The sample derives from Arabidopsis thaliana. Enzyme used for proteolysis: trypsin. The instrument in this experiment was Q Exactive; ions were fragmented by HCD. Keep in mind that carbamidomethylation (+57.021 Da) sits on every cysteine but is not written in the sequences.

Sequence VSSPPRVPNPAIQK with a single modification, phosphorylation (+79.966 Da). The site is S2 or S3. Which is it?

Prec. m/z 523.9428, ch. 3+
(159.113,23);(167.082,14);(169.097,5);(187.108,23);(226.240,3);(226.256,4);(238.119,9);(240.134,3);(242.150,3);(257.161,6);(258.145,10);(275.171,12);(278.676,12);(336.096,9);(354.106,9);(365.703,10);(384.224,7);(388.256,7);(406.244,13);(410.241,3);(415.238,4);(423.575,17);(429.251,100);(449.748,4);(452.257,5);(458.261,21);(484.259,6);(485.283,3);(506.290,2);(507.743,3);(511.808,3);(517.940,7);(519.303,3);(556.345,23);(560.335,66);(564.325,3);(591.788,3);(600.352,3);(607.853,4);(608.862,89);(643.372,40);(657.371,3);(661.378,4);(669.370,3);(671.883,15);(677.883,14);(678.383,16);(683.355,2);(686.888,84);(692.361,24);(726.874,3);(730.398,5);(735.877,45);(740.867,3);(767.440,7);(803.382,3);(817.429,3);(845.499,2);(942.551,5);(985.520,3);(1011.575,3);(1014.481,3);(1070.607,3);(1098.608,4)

On the basis of b2+ at 187.108 and y12++ at 692.361, the site that fits is S3, not S2. It is on S3, making the peptide VSS(ph)PPRVPNPAIQK.

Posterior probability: 99%
Annotation:
159.113: a2+
169.097: b2-H2O+
187.108: b2+
242.150: internal IQ
257.161: y2-H2O+
258.145: y2-NH3+
275.171: y2+
278.676: y5++
336.096: b3-H2O+
354.106: b3+
384.224: y7++
388.256: y3+
406.244: y11+++
410.241: internal PAIQ
507.743: b9++
511.808: y9++
517.940: parent-H2O+++
556.345: y5+
560.335: y10++
564.325: internal PRVPN
591.788: b11++
600.352: y11-NH3++
608.862: y11++
643.372: y12-H3PO4++
661.378: internal PPRVPN
683.355: y12-H2O++
686.888: y13-H3PO4++
692.361: y12++
726.874: y13-H2O++
735.877: y13++
767.440: y7+
803.382: b7+
1014.481: b9+